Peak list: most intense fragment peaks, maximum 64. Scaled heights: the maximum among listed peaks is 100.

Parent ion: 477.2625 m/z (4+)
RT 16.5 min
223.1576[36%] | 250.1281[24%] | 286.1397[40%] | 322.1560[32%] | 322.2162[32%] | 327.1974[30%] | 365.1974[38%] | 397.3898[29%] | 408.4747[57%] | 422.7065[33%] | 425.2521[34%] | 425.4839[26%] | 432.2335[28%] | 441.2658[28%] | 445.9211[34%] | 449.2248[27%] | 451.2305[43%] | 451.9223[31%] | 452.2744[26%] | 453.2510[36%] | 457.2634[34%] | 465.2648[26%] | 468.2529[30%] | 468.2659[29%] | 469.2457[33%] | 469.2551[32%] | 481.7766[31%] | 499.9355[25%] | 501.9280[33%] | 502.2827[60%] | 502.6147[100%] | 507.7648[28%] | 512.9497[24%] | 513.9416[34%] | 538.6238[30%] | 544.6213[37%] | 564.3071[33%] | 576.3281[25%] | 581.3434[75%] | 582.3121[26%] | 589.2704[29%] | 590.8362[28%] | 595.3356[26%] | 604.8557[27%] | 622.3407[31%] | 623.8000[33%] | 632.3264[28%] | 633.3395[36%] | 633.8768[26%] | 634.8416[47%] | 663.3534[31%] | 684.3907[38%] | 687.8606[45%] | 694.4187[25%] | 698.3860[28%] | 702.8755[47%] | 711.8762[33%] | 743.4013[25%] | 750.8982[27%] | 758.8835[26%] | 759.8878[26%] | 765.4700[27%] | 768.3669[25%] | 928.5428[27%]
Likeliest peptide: KTTHLIAKEEMIHNLQ (0.90)
PTMs: none
Theoretical neutral mass: 1905.0142 Da
Error: +3.5 ppm
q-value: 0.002
Organism: Mus musculus
Stretches of unproven order: K1-H4, K8-E10, M11-I12, H13-Q16
Fragment assignments:
223.1576[36%] = ? | 250.1281[24%] = ? | 286.1397[40%] = ? | 322.1560[32%] = ? | 322.2162[32%] = ? | 327.1974[30%] = ? | 365.1974[38%] = ? | 397.3898[29%] = ? | 408.4747[57%] = ? | 422.7065[33%] = ? | 425.2521[34%] = ? | 425.4839[26%] = ? | 432.2335[28%] = ? | 441.2658[28%] = ? | 445.9211[34%] = ? | 449.2248[27%] = ? | 451.2305[43%] = b4-17 | 451.9223[31%] = ? | 452.2744[26%] = ? | 453.2510[36%] = ? | 457.2634[34%] = ? | 465.2648[26%] = ? | 468.2529[30%] = b4 | 468.2659[29%] = ? | 469.2457[33%] = ? | 469.2551[32%] = ? | 481.7766[31%] = ? | 499.9355[25%] = ? | 501.9280[33%] = ? | 502.2827[60%] = ? | 502.6147[100%] = ? | 507.7648[28%] = ? | 512.9497[24%] = ? | 513.9416[34%] = ? | 538.6238[30%] = ? | 544.6213[37%] = ? | 564.3071[33%] = b5-17 | 576.3281[25%] = b10^2 | 581.3434[75%] = b5 | 582.3121[26%] = ? | 589.2704[29%] = ? | 590.8362[28%] = ? | 595.3356[26%] = ? | 604.8557[27%] = ? | 622.3407[31%] = ? | 623.8000[33%] = ? | 632.3264[28%] = ? | 633.3395[36%] = b11-17^2 | 633.8768[26%] = ? | 634.8416[47%] = ? | 663.3534[31%] = y11^2 | 684.3907[38%] = ? | 687.8606[45%] = ? | 694.4187[25%] = b6 | 698.3860[28%] = b12^2 | 702.8755[47%] = ? | 711.8762[33%] = ? | 743.4013[25%] = ? | 750.8982[27%] = ? | 758.8835[26%] = ? | 759.8878[26%] = ? | 765.4700[27%] = b7 | 768.3669[25%] = ? | 928.5428[27%] = ?

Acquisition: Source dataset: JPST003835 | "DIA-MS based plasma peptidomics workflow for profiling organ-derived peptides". Biological source: Mus musculus. Sample details: material: liver; extract: endogenous peptide extract. Which protease was used? None; the peptides were measured undigested. Instrument used: timsTOF HT.